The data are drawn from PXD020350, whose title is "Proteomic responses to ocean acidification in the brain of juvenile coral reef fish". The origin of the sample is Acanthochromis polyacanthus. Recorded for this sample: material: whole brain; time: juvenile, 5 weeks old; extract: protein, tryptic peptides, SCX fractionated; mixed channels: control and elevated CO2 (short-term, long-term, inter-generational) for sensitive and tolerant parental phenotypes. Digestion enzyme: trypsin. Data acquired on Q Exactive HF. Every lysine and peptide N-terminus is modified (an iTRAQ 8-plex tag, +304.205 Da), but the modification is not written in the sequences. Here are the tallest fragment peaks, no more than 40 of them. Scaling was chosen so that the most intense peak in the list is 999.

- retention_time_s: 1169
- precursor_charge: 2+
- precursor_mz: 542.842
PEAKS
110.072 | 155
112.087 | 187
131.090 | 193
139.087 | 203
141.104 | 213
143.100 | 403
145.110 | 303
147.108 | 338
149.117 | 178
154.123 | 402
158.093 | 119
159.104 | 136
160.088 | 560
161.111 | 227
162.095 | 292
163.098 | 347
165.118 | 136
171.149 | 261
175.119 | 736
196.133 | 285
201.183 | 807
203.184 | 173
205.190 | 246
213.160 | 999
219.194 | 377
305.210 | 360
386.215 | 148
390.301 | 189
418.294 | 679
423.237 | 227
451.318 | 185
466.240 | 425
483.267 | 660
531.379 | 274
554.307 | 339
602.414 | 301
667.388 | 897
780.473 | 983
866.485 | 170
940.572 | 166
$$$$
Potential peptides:
1) ILAPPGGR (prob. 0.99)
Cleavages seen: 5 of 7
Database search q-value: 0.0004
Neutral mass: 1083.669 Da
Annotation:
mz,ion
175.119,y1
386.215,y4
483.267,y5
554.307,y6
667.388,y7
418.294,b1
531.379,b2
602.414,b3
158.093,y1-NH3
466.240,y5-NH3
390.301,a1
112.087,immonium R-NH3
305.210,intact tag